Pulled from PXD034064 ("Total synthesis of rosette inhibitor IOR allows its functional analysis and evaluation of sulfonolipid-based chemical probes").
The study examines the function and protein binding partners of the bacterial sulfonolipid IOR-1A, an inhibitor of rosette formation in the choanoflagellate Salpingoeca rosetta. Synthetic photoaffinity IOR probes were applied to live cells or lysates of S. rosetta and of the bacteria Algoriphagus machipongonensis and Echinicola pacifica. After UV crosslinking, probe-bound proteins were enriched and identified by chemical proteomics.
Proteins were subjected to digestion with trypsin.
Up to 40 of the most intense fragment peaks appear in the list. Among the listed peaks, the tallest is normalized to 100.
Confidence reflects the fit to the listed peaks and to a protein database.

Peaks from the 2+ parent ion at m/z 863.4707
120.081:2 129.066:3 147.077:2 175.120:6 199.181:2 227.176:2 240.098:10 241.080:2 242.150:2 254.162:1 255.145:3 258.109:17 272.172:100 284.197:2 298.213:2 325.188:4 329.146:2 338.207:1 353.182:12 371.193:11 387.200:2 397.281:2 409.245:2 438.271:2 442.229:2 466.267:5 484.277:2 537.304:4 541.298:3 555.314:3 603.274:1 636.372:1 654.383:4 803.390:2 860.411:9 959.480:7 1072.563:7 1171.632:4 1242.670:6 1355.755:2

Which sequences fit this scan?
{"EQLIAVIVGTVTDDPR": "99%"}

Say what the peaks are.
272.172 y2 | 258.109 b2 | 353.182 b3-H2O | 371.193 b3 | 240.098 b2-H2O | 860.411 y8 | 1072.563 y10 | 959.480 y9 | 1242.670 y12 | 175.120 y1 | 466.267 b4-H2O | 1171.632 y11 | 537.304 b5-H2O | 654.383 b6 | 255.145 y2-NH3 | 555.314 b5 | 298.213 int. LIA | 387.200 y3 | 484.277 b4 | 1355.755 y13 | 803.390 y7 | 227.176 int. LI | 284.197 int. IAV | 397.281 int. LIAV | 242.150 int. QL | 199.181 int. LI-CO | 241.080 b2-NH3 | 254.162 y2-H2O | 636.372 b6-H2O | 603.274 y5

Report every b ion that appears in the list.
b2, b3, b4, b5 and b6.

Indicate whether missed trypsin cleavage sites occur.
The peptide contains none.

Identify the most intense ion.
At m/z 272.172 the ion is y2, which denotes the last 2 residues (PR), charge 1+.